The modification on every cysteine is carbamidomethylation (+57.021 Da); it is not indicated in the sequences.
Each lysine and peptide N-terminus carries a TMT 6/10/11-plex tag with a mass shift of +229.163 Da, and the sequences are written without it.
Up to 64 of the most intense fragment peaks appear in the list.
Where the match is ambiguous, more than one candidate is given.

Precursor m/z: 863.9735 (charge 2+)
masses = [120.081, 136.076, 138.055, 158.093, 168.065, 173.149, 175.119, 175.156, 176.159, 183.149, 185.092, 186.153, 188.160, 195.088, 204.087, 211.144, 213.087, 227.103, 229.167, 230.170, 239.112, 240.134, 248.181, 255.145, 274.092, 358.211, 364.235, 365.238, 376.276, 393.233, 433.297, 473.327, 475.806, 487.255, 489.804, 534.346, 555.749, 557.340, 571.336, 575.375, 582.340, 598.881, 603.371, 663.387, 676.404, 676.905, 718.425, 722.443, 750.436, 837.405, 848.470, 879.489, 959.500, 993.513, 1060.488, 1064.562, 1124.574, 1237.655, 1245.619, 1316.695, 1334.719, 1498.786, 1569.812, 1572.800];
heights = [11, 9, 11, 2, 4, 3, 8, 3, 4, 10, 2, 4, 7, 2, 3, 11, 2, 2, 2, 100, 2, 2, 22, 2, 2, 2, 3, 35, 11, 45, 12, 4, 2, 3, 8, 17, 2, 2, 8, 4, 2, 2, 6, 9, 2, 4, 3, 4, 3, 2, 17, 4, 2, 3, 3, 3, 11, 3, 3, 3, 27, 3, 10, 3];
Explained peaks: 376.276 y(1); 433.297 y(2); 534.346 y(3); 663.387 y(4); 848.470 y(6); 1124.574 y(8); 1237.655 y(9); 1334.719 y(10); 393.233 b(1); 603.371 b(3); 750.436 b(4); 879.489 b(5); 1064.562 b(7); 959.500 y(7)-H2O; 1316.695 y(10)-H2O; 365.238 a(1); 575.375 a(3); 722.443 a(4); 183.149 internal PL-CO; 211.144 internal PL; 358.211 internal PLF; 487.255 internal PLFE; 120.081 imm. F; 136.076 imm. Y; 230.170 cleaved tag
Best candidate: YPLFEGQETGK (confidence 99%)
Modifications: only the fixed ones; Molecular formula: C74[13C]8H125N15[15N]2O23; Calculated monoisotopic mass: 1725.9343 Da; Precursor error: -1.1 ppm; Share of listed intensity explained: 70%; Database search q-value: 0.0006; Protein match: Glycine--tRNA ligase (GARS1, P41250); Residues: 723-733

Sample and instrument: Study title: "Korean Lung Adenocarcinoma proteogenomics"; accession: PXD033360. Species sampled: Homo sapiens. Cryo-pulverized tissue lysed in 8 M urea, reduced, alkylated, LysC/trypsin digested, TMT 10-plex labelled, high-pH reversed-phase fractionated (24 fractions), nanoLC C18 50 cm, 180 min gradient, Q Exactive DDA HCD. Experimental condition: material: lung tissue; clinical group: never-smoker lung adenocarcinoma without EGFR or ALK alteration; extract: tryptic peptides, high-pH reversed-phase fraction, global proteome; fraction: 24. Digestion enzyme: trypsin. The measurements used Q Exactive as the mass spectrometer and HCD for fragmentation.